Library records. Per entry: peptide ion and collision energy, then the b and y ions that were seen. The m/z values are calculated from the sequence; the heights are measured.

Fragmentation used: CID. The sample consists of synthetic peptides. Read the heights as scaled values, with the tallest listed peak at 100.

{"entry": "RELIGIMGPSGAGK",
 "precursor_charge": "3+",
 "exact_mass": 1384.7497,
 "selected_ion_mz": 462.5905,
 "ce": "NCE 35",
 "ions": {"138.089": [1, "y3 2+"],"143.579": [1, "b2 2+"],"147.113": [1, "y1"],"200.121": [1, "b3 2+"],"204.134": [2, "y2"],"210.116": [1, "y5 2+"],"258.642": [13, "y6 2+"],"275.171": [1, "y3"],"285.174": [2, "b5 2+"],"286.151": [1, "b2"],"287.153": [22, "y7 2+"],"332.193": [3, "y4"],"341.716": [33, "b6 2+"],"352.673": [69, "y8 2+"],"399.235": [3, "b3"],"407.236": [82, "b7 2+"],"409.215": [5, "y9 2+"],"419.225": [6, "y5"],"437.726": [10, "y10 2+"],"484.273": [1, "b9 2+"],"494.268": [1, "y11 2+"],"512.319": [5, "b4"],"516.278": [65, "y6"],"527.789": [5, "b10 2+"],"550.810": [1, "y12 2+"],"556.300": [3, "b11 2+"],"569.341": [29, "b5"],"573.299": [100, "y7"],"591.819": [8, "b12 2+"],"615.332": [2, "y13 2+"],"620.329": [6, "b13 2+"],"682.425": [69, "b6"],"704.340": [34, "y8"],"813.465": [9, "b7"],"817.424": [1, "y9"],"870.487": [5, "b8"],"874.445": [1, "y10"],"987.529": [1, "y11"],"1054.571": [1, "b10"],"1111.593": [1, "b11"]}}

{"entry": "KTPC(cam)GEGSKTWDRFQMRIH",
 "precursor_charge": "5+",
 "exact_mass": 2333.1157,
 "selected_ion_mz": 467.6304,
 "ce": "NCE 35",
 "ions": {"135.084": [1, "y2 2+"],"142.425": [1, "y3 3+"],"156.077": [5, "y1"],"164.105": [1, "b3 2+"],"186.106": [1, "y4 3+"],"213.135": [3, "y3 2+"],"228.792": [1, "y5 3+"],"230.150": [7, "b2"],"244.120": [2, "b4 2+"],"269.161": [1, "y2"],"272.631": [1, "b5 2+"],"315.820": [1, "b9 3+"],"327.203": [6, "b3"],"329.848": [6, "y7 3+"],"337.152": [3, "b6 2+"],"342.684": [1, "y5 2+"],"349.503": [1, "b10 3+"],"365.663": [1, "b7 2+"],"368.191": [1, "y8 3+"],"409.179": [3, "b8 2+"],"425.262": [2, "y3"],"449.871": [7, "b12 3+"],"473.227": [1, "b9 2+"],"487.233": [3, "b4"],"494.269": [6, "y7 2+"],"501.905": [1, "b13 3+"],"535.609": [6, "y12 3+"],"544.255": [6, "b5"],"550.928": [2, "b14 3+"],"551.782": [3, "y8 2+"],"593.614": [1, "b15 3+"],"597.630": [32, "y14 3+"],"616.790": [100, "b11 2+"],"637.294": [2, "b16 3+"],"644.822": [7, "y9 2+"],"669.981": [21, "y16 3+"],"673.297": [4, "b6"],"674.304": [2, "b12 2+"],"684.361": [1, "y5"],"689.328": [2, "b17 3+"],"695.346": [10, "y10 2+"],"702.332": [5, "y17 3+"],"730.319": [1, "b7"],"736.014": [1, "y18 3+"],"752.354": [1, "b13 2+"],"759.393": [1, "y11 2+"],"817.351": [1, "b8"],"831.420": [1, "y13 2+"],"831.429": [1, "y6"],"924.452": [1, "y15 2+"],"955.438": [1, "b16 2+"],"987.531": [1, "y7"],"1004.467": [1, "y16 2+"],"1046.494": [1, "b10"],"1103.518": [1, "y18 2+"]}}

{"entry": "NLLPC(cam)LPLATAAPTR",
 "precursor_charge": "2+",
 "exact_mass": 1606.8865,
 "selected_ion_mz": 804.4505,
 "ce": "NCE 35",
 "ions": {"228.134": [1, "b2"],"276.167": [1, "y2"],"341.218": [23, "b3"],"344.193": [1, "y7 2+"],"373.219": [5, "y3"],"400.735": [1, "y8 2+"],"438.271": [1, "b4"],"444.257": [3, "y4"],"449.261": [1, "y9 2+"],"505.803": [1, "y10 2+"],"515.294": [2, "y5"],"598.302": [1, "b5"],"616.341": [4, "y6"],"634.345": [100, "y12 2+"],"687.378": [2, "y7"],"690.887": [36, "y13 2+"],"711.386": [7, "b6"],"747.429": [3, "y14 2+"],"800.462": [1, "y8"],"808.439": [1, "b7"],"897.515": [19, "y9"],"921.523": [2, "b8"],"992.560": [2, "b9"],"1010.599": [3, "y10"],"1093.607": [1, "b10"],"1164.645": [2, "b11"],"1170.630": [1, "y11"],"1235.682": [5, "b12"],"1267.683": [98, "y12"],"1332.734": [1, "b13"],"1380.767": [2, "y13"],"1433.782": [1, "b14"],"1493.851": [1, "y14"]}}

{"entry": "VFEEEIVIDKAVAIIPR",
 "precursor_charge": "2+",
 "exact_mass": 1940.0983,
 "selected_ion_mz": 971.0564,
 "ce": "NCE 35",
 "ions": {"272.172": [2, "y2"],"376.187": [4, "b3"],"385.256": [24, "y3"],"434.292": [1, "y8 2+"],"498.340": [14, "y4"],"505.229": [7, "b4"],"548.348": [2, "y10 2+"],"569.377": [46, "y5"],"597.882": [1, "y11 2+"],"634.272": [17, "b5"],"637.337": [1, "b11 2+"],"654.424": [10, "y12 2+"],"668.445": [37, "y6"],"718.945": [21, "y13 2+"],"739.482": [61, "y7"],"747.356": [39, "b6"],"778.932": [1, "b14 2+"],"783.467": [24, "y14 2+"],"846.424": [40, "b7"],"847.988": [33, "y15 2+"],"867.577": [87, "y8"],"921.522": [6, "y16 2+"],"959.508": [14, "b8"],"982.604": [70, "y9"],"1074.535": [9, "b9"],"1095.688": [100, "y10"],"1194.757": [98, "y11"],"1202.630": [2, "b10"],"1273.667": [14, "b11"],"1307.841": [32, "y12"],"1372.736": [21, "b12"],"1436.884": [9, "y13"],"1443.773": [5, "b13"],"1556.857": [17, "b14"],"1565.926": [2, "y14"],"1669.941": [6, "b15"],"1694.969": [3, "y15"],"1766.994": [1, "b16"]}}

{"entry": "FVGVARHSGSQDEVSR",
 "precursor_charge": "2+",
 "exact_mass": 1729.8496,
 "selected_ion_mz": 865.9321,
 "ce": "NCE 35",
 "ions": {"247.144": [1, "b2"],"262.151": [2, "y2"],"304.166": [3, "b3"],"361.219": [12, "y3"],"403.234": [3, "b4"],"474.271": [4, "b5"],"490.262": [81, "y4"],"499.762": [1, "b10 2+"],"551.250": [1, "y10 2+"],"605.289": [7, "y5"],"621.305": [6, "b12 2+"],"630.372": [18, "b6"],"664.819": [3, "y12 2+"],"685.826": [15, "b13 2+"],"714.353": [1, "y13 2+"],"733.348": [5, "y6"],"735.360": [11, "b14 2+"],"742.864": [5, "y14 2+"],"767.431": [7, "b7"],"778.876": [5, "b15 2+"],"792.398": [1, "y15 2+"],"820.380": [4, "y7"],"854.463": [5, "b8"],"877.401": [6, "y8"],"911.485": [2, "b9"],"964.433": [16, "y9"],"998.517": [1, "b10"],"1101.492": [40, "y10"],"1126.575": [4, "b11"],"1241.602": [100, "b12"],"1257.593": [1, "y11"],"1370.645": [15, "b13"],"1469.713": [4, "b14"],"1556.745": [5, "b15"]}}

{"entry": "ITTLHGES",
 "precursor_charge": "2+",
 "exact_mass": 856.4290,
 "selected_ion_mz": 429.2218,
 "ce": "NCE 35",
 "ions": {"215.090": [35, "y4 2+"],"215.139": [35, "b2"],"235.092": [1, "y2"],"283.668": [1, "b5 2+"],"292.114": [2, "y3"],"312.179": [1, "b6 2+"],"316.187": [1, "b3"],"322.156": [3, "y6 2+"],"372.680": [2, "y7 2+"],"376.701": [22, "b7 2+"],"542.257": [6, "y5"],"566.330": [5, "b5"],"623.351": [1, "b6"],"643.305": [100, "y6"],"744.352": [25, "y7"],"752.394": [20, "b7"]}}

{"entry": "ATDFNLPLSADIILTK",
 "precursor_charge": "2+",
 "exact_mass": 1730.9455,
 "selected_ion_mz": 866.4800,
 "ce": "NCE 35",
 "ions": {"248.160": [1, "y2"],"288.119": [1, "b3"],"361.245": [2, "y3"],"435.187": [1, "b4"],"474.329": [2, "y4"],"487.300": [1, "y9 2+"],"549.230": [3, "b5"],"587.413": [1, "y5"],"592.368": [1, "y11 2+"],"649.390": [1, "y12 2+"],"662.314": [22, "b6"],"702.440": [3, "y6"],"722.924": [1, "y13 2+"],"759.367": [1, "b7"],"773.477": [3, "y7"],"780.438": [1, "y14 2+"],"830.961": [1, "y15 2+"],"860.509": [1, "y8"],"872.451": [1, "b8"],"959.483": [1, "b9"],"973.593": [2, "y9"],"1030.520": [1, "b10"],"1070.646": [100, "y10"],"1145.547": [1, "b11"],"1183.730": [9, "y11"],"1258.631": [1, "b12"],"1297.773": [6, "y12"],"1371.715": [2, "b13"],"1444.841": [1, "y13"],"1484.800": [1, "b14"],"1559.868": [1, "y14"],"1585.847": [1, "b15"],"1660.916": [1, "y15"]}}

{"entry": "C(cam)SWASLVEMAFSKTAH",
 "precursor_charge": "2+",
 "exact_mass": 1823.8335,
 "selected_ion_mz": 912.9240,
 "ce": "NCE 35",
 "ions": {"328.162": [10, "y3"],"434.149": [18, "b3"],"456.257": [15, "y4"],"505.186": [9, "b4"],"511.242": [6, "y9 2+"],"543.289": [30, "y5"],"560.776": [4, "y10 2+"],"592.218": [7, "b5"],"617.318": [4, "y11 2+"],"660.834": [11, "y12 2+"],"690.357": [49, "y6"],"696.353": [11, "y13 2+"],"705.302": [16, "b6"],"749.347": [10, "b13 2+"],"761.394": [58, "y7"],"789.393": [45, "y14 2+"],"804.371": [21, "b7"],"832.909": [21, "y15 2+"],"835.389": [6, "b15 2+"],"892.435": [72, "y8"],"933.413": [12, "b8"],"1021.477": [100, "y9"],"1064.454": [11, "b9"],"1120.546": [80, "y10"],"1135.491": [17, "b10"],"1233.630": [33, "y11"],"1282.559": [9, "b11"],"1320.662": [50, "y12"],"1369.592": [7, "b12"],"1391.699": [20, "y13"],"1497.687": [4, "b13"],"1577.778": [5, "y14"],"1598.734": [17, "b14"],"1664.810": [1, "y15"],"1669.771": [39, "b15"]}}

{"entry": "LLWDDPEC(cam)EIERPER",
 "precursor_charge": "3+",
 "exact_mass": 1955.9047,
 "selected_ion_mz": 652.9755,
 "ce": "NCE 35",
 "ions": {"201.111": [1, "y3 2+"],"227.175": [4, "b2"],"279.161": [1, "y4 2+"],"304.162": [1, "y2"],"343.683": [1, "y5 2+"],"400.225": [1, "y6 2+"],"401.214": [1, "y3"],"413.255": [1, "b3"],"464.746": [1, "y7 2+"],"528.282": [2, "b4"],"544.761": [1, "y8 2+"],"557.315": [2, "y4"],"609.283": [1, "y9 2+"],"657.809": [4, "y10 2+"],"686.358": [1, "y5"],"715.322": [11, "y11 2+"],"740.361": [1, "b6"],"772.836": [21, "y12 2+"],"778.856": [1, "b12 2+"],"799.442": [1, "y6"],"827.383": [1, "b13 2+"],"865.876": [100, "y13 2+"],"869.404": [1, "b7"],"891.904": [1, "b14 2+"],"922.418": [3, "y14 2+"],"928.485": [1, "y7"],"1029.435": [1, "b8"],"1088.515": [1, "y8"],"1158.477": [1, "b9"],"1217.558": [1, "y9"],"1271.561": [1, "b10"],"1314.611": [1, "y10"],"1400.604": [1, "b11"],"1556.705": [1, "b12"]}}

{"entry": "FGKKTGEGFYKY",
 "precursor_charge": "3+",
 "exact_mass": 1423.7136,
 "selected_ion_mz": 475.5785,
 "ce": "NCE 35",
 "ions": {"167.100": [1, "b3 2+"],"182.081": [45, "y1"],"205.097": [8, "b2"],"231.147": [1, "b4 2+"],"237.123": [1, "y3 2+"],"281.671": [2, "b5 2+"],"310.176": [13, "y2"],"310.182": [13, "b6 2+"],"310.658": [13, "y4 2+"],"333.192": [4, "b3"],"339.168": [2, "y5 2+"],"374.703": [13, "b7 2+"],"403.214": [4, "b8 2+"],"432.200": [2, "y7 2+"],"461.287": [11, "b4"],"473.239": [1, "y3"],"476.748": [1, "b9 2+"],"482.724": [1, "y8 2+"],"546.772": [9, "y9 2+"],"558.280": [45, "b10 2+"],"562.335": [3, "b5"],"610.819": [18, "y10 2+"],"619.356": [4, "b6"],"620.308": [6, "y4"],"622.327": [100, "b11 2+"],"639.330": [35, "y11 2+"],"677.329": [16, "y5"],"748.399": [10, "b7"],"805.420": [5, "b8"],"806.372": [3, "y6"],"863.393": [2, "y7"],"952.489": [10, "b9"],"964.441": [2, "y8"],"1092.536": [1, "y9"],"1115.552": [13, "b10"]}}

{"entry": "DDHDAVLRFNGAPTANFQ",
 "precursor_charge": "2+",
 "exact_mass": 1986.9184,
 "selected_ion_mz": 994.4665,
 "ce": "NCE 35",
 "ions": {"294.145": [1, "y2"],"368.120": [2, "b3"],"408.188": [2, "y3"],"479.225": [2, "y4"],"483.147": [5, "b4"],"535.257": [1, "b9 2+"],"554.184": [5, "b5"],"580.273": [1, "y5"],"592.278": [1, "b10 2+"],"620.789": [1, "b11 2+"],"653.253": [11, "b6"],"656.307": [1, "b12 2+"],"668.344": [1, "y12 2+"],"677.325": [54, "y6"],"704.834": [1, "b13 2+"],"748.362": [7, "y7"],"753.397": [1, "y14 2+"],"755.358": [2, "b14 2+"],"766.337": [8, "b7"],"790.876": [6, "b15 2+"],"805.384": [9, "y8"],"847.898": [25, "b16 2+"],"879.440": [20, "y16 2+"],"919.427": [5, "y9"],"921.432": [56, "b17 2+"],"922.438": [18, "b8"],"936.953": [11, "y17 2+"],"1066.495": [7, "y10"],"1069.506": [11, "b9"],"1183.549": [21, "b10"],"1222.596": [15, "y11"],"1240.571": [9, "b11"],"1311.608": [100, "b12"],"1335.680": [15, "y12"],"1408.660": [2, "b13"],"1434.749": [5, "y13"],"1505.786": [7, "y14"],"1509.708": [5, "b14"],"1580.745": [9, "b15"],"1620.813": [3, "y15"],"1694.788": [3, "b16"],"1841.857": [1, "b17"]}}

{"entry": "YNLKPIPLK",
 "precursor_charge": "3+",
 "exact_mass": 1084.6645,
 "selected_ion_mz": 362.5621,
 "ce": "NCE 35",
 "ions": {"147.113": [11, "y1"],"179.128": [13, "y3 2+"],"260.150": [12, "b4 2+"],"260.197": [12, "y2"],"278.114": [34, "b2"],"284.197": [28, "y5 2+"],"308.676": [2, "b5 2+"],"348.244": [13, "y6 2+"],"357.250": [75, "y3"],"391.198": [8, "b3"],"404.786": [65, "y7 2+"],"413.745": [4, "b7 2+"],"461.808": [100, "y8 2+"],"470.287": [4, "b8 2+"],"470.334": [4, "y4"],"519.293": [2, "b4"],"567.386": [31, "y5"],"616.345": [2, "b5"],"695.481": [1, "y6"],"729.429": [6, "b6"]}}

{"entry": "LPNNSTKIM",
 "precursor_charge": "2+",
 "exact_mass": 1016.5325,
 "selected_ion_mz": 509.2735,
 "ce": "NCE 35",
 "ions": {"150.058": [5, "y1"],"211.144": [4, "b2"],"263.142": [19, "y2"],"290.162": [1, "y5 2+"],"325.187": [2, "b3"],"347.184": [1, "y6 2+"],"378.206": [12, "b7 2+"],"391.237": [4, "y3"],"404.205": [4, "y7 2+"],"434.748": [51, "b8 2+"],"439.230": [4, "b4"],"452.731": [100, "y8 2+"],"492.285": [11, "y4"],"526.262": [3, "b5"],"579.317": [7, "y5"],"627.310": [4, "b6"],"693.360": [4, "y6"],"755.405": [45, "b7"],"807.403": [17, "y7"],"868.489": [22, "b8"],"904.456": [7, "y8"]}}